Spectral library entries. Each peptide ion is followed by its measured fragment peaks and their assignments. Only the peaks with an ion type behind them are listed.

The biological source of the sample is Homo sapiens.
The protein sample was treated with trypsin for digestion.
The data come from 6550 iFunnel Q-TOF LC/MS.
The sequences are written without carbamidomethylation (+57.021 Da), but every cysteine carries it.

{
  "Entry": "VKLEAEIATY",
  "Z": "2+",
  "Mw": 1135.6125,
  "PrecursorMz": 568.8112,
  "ms2": [[182.081,100,"y1"],[228.166,23,"b2"],[341.252,21,"b3"],[354.166,39,"y3"],[443.212,37,"internal LEAE"],[469.759,20,"b9-NH3²⁺"],[478.280,14,"b9²⁺"],[559.812,69,"p-H2O²⁺"],[649.311,28,"y6-H2O"],[667.343,14,"y6"],[670.371,18,"b6"],[854.499,26,"b8"]]
}
How sure: very strong

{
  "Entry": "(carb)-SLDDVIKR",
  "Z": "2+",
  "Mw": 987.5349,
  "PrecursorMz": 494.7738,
  "ms2": [[131.043,20,"b1"],[175.116,16,"y1"],[226.119,28,"b2-H2O"],[303.209,13,"y2"],[328.185,12,"internal DVI"],[344.141,19,"internal LDD"],[373.211,31,"y6²⁺"],[429.750,31,"y7²⁺"],[474.175,16,"b4"],[485.765,14,"p-H2O²⁺"],[486.260,100,"p-NH3²⁺"],[515.366,16,"y4"],[630.389,21,"y5"],[668.333,11,"b6-H2O"],[745.418,41,"y6"],[858.506,32,"y7"]]
}
How sure: strong